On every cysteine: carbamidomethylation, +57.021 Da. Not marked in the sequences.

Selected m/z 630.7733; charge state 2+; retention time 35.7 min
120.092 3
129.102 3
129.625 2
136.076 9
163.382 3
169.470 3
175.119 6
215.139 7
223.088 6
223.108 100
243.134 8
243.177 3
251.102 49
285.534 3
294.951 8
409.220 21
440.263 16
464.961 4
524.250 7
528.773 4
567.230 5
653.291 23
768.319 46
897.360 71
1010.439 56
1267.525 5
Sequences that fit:
1. SYIEDEDSFR [99%]
Mods: none
Formula: C54H77N13O22
Monoisotopic mass: 1259.5306 Da
Error: +1.1 ppm
Share of listed intensity explained: 86%
Bond coverage: 7 of 9
Species: Homo sapiens
Observed mass: 1259.532 Da
Ions assigned:
y1	175.119
y3	409.220
y4	524.250
y5	653.291
y6	768.319
y7	897.360
y8	1010.439
b2	251.102
a2	223.108
int(IE-CO)	215.139
int(IE)	243.134
imm Y	136.076

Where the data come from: The sample analysed here came from Homo sapiens. Fragmentation method: HCD.